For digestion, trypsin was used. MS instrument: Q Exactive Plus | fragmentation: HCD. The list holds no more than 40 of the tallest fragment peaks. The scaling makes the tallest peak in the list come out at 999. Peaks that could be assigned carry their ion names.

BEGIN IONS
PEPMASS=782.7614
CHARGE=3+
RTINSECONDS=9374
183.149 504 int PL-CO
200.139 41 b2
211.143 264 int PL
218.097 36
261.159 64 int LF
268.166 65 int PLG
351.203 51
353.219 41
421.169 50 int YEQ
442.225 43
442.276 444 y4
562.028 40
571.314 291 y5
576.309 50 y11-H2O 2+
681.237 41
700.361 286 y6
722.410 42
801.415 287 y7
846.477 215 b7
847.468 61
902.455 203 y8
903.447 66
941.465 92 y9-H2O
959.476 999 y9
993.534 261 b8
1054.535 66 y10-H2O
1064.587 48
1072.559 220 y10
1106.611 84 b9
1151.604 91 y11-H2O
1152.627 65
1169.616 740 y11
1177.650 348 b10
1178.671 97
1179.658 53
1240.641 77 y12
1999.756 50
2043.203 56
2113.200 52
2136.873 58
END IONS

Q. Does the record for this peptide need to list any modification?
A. Negative.

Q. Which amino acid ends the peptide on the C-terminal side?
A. Arginine [R].

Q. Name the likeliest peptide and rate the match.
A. AKYEQLLFLAPLGTTEEPLGR
Estimated probability: 99%